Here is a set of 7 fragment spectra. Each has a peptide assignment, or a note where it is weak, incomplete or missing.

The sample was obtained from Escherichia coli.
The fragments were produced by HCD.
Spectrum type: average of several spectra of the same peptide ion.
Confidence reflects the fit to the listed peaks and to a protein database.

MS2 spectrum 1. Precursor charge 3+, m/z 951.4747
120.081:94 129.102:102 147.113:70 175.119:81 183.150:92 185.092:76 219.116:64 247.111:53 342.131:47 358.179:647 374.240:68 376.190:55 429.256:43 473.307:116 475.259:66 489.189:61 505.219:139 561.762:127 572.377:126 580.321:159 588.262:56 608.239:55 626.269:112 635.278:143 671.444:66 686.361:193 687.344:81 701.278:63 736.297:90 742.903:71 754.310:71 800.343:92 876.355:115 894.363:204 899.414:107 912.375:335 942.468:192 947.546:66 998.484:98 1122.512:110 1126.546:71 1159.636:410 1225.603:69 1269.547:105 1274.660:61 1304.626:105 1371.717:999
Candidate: EFTM[+15.9949]TQSAPLM[+15.9949]VLPDPDEFVVVQVK
How sure: 99%
Theoretical neutral mass: 2851.4024 Da
Fragment matches:
1371.717	y12
358.179	int(PLM[+15.9949])
1159.636	y10
912.375	b8
894.363	b8-H2O
686.361	y12++
580.321	y10++
572.377	y5
473.307	y4
1122.512	b10
1304.626	b12-CH4SO
1269.547	b11
129.102	y1-H2O
120.081	immonium F
736.297	b6-H2O
687.344	int(PDEFVV)
742.903	y13++
754.310	b6
147.113	y1
374.240	y3
475.259	int(EFVV)
671.444	y6
219.116	int(M[+15.9949]V-CO)
701.278	int(PDPDEF)
1274.660	y11
588.262	int(PDEFV)
608.239	b5-H2O
376.190	int(EFV)
247.111	int(M[+15.9949]V)
342.131	int(PDE)

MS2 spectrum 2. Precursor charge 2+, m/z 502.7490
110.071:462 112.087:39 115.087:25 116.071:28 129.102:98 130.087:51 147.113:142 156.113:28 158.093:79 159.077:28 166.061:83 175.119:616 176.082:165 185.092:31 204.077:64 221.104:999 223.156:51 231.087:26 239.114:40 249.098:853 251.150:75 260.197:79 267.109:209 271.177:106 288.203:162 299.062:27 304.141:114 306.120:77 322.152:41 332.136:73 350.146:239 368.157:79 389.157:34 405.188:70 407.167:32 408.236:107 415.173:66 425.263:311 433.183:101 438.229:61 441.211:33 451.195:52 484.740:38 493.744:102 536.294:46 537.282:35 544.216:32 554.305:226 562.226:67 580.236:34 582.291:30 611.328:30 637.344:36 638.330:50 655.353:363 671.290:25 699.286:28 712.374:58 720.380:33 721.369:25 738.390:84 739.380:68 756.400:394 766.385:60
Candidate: E[-18.0106]HTTEHLR
How sure: 99%
Theoretical neutral mass: 1003.4835 Da
Organism: Escherichia coli
Fragment matches:
221.104	a2
249.098	b2
175.119	y1
110.071	immonium H
756.400	y6
655.353	y5
425.263	y3
350.146	b3
554.305	y4
267.109	int(EH)
288.203	y2
408.236	y3-NH3
271.177	y2-NH3
493.744	precursor-H2O++
433.183	b4-H2O
738.390	y6-H2O
158.093	y1-NH3
368.157	int(TEH)
251.150	int(HL)
332.136	b3-H2O
739.380	y6-NH3
562.226	b5-H2O
438.229	y7-H2O++
451.195	b4
223.156	int(HL-CO)
638.330	y5-NH3
536.294	y4-H2O
322.152	a3
239.114	int(HT)
112.087	immonium R-NH3
637.344	y5-H2O
537.282	y4-NH3
580.236	b5
699.286	b6-H2O
231.087	b2-H2O

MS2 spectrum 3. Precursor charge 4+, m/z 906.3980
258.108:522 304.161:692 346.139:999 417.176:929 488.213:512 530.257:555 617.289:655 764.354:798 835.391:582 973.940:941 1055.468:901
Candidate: EAYAADITYGTNNEYGFDYLRDNMAFSPEER
How sure: 60%
Fragment matches:
346.139	b3-H2O
973.940	y16++
417.176	b4-H2O
1055.468	b10
764.354	y6
304.161	y2
617.289	y5
835.391	b8
530.257	y4
258.108	int(AAD)
488.213	b5-H2O

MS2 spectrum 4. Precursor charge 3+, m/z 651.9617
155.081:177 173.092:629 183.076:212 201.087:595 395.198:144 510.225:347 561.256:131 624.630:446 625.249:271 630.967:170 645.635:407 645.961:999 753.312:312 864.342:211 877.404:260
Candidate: EAAEKDKVSN[+0.9840]QQDDM[+15.9949]TK
How sure: 90%
Theoretical neutral mass: 1952.8633 Da
Organism: Escherichia coli
Fragment matches:
645.961	precursor-H2O+++
173.092	a2
201.087	b2
510.225	y4
753.312	y6
625.249	y5
877.404	y15++
183.076	b2-H2O
864.342	y7-NH3
395.198	y3
561.256	y5-CH4SO

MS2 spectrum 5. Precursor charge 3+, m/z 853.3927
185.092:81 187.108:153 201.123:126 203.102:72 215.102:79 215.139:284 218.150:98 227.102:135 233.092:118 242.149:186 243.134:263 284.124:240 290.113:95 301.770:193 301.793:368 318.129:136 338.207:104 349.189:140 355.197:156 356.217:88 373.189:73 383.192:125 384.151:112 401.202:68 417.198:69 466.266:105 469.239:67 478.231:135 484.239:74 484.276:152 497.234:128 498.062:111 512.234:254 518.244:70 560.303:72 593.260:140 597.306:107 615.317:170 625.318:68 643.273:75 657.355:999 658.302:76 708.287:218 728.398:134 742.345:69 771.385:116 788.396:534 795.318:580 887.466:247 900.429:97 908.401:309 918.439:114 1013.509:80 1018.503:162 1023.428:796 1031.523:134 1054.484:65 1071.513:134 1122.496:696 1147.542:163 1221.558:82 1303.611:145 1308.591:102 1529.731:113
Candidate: EILQM[+15.9949]LNDGGYSVVDLSDDEMAK
How sure: 99%
Theoretical neutral mass: 2557.1564 Da
Organism: Escherichia coli
Fragment matches:
1023.428	y9
1122.496	y10
795.318	y7
908.401	y8
215.139	a2
243.134	b2
708.287	y6
242.149	int(LQ)
187.108	int(SV)
484.276	b4
349.189	y3
593.260	y5
478.231	y4
201.123	y2-NH3
466.266	b4-H2O
338.207	b3-H2O
1308.591	y12
218.150	y2
356.217	b3
1221.558	y11
215.102	int(VD)
401.202	int(SVVD)

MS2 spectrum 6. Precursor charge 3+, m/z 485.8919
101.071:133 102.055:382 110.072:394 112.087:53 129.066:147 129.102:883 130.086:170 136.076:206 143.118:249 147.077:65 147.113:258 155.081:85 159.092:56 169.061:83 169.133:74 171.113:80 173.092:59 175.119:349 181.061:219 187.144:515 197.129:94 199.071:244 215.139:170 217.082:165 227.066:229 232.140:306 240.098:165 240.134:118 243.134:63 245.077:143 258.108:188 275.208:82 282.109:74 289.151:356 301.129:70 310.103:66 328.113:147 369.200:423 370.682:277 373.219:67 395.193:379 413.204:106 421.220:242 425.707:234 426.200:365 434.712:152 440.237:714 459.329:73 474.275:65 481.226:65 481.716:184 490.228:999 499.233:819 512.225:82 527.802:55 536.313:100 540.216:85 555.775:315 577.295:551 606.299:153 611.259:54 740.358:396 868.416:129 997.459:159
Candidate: EDTIEQYHAHGR
How sure: 99%
Theoretical neutral mass: 1454.6539 Da
Organism: Escherichia coli
Fragment matches:
490.228	y8-H2O++
499.233	y8++
440.237	y4
577.295	y5
187.144	int(TI-CO)
369.200	y3
740.358	y6
110.072	immonium H
102.055	a1
426.200	y7-NH3++
289.151	y5++
175.119	y1
555.775	y9++
232.140	y2
370.682	y6++
227.066	b2-H2O
136.076	immonium Y
258.108	int(EQ)
215.139	int(TI)
240.098	int(EQ-H2O)
217.082	a2
997.459	y8
606.299	y10++
434.712	y7++
328.113	b3-H2O
245.077	b2
101.071	immonium Q
868.416	y7
197.129	int(TI-H2O)
301.129	int(YH)
243.134	int(IE)
112.087	immonium R-NH3

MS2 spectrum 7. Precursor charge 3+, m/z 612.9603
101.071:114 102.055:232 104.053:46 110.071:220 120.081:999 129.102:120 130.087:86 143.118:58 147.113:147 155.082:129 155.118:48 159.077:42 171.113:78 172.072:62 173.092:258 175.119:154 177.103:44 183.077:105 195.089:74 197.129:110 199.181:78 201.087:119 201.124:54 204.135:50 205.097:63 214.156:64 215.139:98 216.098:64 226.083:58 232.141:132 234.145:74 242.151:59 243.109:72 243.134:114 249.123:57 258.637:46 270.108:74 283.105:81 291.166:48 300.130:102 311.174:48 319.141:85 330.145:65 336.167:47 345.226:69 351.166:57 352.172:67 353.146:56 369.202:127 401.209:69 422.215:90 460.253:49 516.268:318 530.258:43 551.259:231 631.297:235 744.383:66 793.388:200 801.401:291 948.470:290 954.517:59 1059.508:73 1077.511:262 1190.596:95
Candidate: EAFGNQIEFGLDFHGR
How sure: 99%
Theoretical neutral mass: 1835.8591 Da
Organism: Escherichia coli
Fragment matches:
120.081	immonium F
516.268	y4
801.401	y7
948.470	y8
1077.511	y9
173.092	a2
631.297	y5
102.055	a1
110.071	immonium H
175.119	y1
232.141	y2
369.202	y3
201.087	b2
101.071	immonium Q
243.134	int(IE)
183.077	b2-H2O
300.130	int(GNQ)
215.139	int(IE-CO)
1190.596	y10
319.141	int(FGN)
171.113	int(GL)
195.089	int(HG)
1059.508	y9-H2O
243.109	int(NQ)
352.172	y3-NH3
744.383	y6
330.145	b3-H2O
214.156	int(QI-CO)
205.097	int(FG)
172.072	int(GN)
242.151	int(QI)
143.118	int(GL-CO)
258.637	y4++
177.103	int(FG-CO)
530.258	y9-H2O++